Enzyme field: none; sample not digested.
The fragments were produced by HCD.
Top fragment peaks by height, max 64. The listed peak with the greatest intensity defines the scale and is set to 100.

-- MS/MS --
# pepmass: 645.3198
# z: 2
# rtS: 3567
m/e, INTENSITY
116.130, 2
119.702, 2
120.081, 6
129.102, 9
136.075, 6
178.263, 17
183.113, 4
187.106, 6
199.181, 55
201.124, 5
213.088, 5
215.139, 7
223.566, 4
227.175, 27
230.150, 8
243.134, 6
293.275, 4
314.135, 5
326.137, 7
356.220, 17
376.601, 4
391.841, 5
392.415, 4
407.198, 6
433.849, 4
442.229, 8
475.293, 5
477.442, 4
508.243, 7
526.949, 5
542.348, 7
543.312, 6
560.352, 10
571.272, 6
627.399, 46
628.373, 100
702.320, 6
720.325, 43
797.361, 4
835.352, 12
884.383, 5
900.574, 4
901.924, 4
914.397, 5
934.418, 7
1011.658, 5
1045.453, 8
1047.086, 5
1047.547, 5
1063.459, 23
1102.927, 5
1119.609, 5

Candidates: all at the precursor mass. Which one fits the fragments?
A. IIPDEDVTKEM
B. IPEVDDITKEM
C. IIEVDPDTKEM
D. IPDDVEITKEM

Pick C, IIEVDPDTKEM.

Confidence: 99%
Peak identities:
* 199.18 = a(2)
* 720.33 = y(6)
* 227.18 = b(2)
* 1063.46 = y(9)
* 356.22 = b(3)
* 835.35 = y(7)
* 1045.45 = y(9)-H2O
* 442.23 = internal-PDTK
* 508.24 = y(4)
* 934.42 = y(8)
* 702.32 = y(6)-H2O
* 407.20 = y(3)
* 571.27 = internal-PDTKE
* 314.14 = internal-PDT